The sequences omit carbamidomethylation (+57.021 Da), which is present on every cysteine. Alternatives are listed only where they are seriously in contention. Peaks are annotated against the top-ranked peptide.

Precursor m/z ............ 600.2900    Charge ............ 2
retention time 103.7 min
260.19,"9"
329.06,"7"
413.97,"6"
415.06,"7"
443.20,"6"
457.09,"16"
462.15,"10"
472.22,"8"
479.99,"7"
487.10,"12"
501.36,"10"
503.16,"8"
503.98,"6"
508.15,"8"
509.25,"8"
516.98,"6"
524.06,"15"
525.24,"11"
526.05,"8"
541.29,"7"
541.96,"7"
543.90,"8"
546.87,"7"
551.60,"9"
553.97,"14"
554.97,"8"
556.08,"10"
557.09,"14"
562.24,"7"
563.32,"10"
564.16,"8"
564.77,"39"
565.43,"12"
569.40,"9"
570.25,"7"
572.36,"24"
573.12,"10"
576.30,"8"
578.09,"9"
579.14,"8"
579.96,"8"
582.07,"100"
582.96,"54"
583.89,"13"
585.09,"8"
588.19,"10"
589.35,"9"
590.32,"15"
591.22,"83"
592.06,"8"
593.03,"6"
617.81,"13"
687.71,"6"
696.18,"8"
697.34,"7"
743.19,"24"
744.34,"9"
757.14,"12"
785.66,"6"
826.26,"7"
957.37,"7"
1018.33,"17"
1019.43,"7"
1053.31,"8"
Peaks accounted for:
| m/z | ion |
|---|---|
| 329.06 | y2 +FY |
| 457.09 | y4 +AG |
| 757.14 | y6 +NW |
| 443.20 | b4 |
| 557.09 | b5 +N |
| 743.19 | b6 +W |
| 1018.33 | b9 +AGF |
| 415.06 | a4 |
| 591.22 | precursor-18^2 |
| 744.34 | b6 iso1 |
| 1019.43 | b9 iso1 |
Hits: {"LTDINWAGFY": "55%"}

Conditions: Source species: Escherichia coli. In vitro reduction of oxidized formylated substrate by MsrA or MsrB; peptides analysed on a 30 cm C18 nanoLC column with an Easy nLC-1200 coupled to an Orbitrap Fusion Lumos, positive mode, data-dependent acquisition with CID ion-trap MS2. Experimental condition: method: C18 nanoLC, Orbitrap Fusion Lumos, positive mode, DDA CID. Enzyme used for proteolysis: trypsin. The method of fragmentation was CID. Fragment m/z values are accurate only to about 0.5.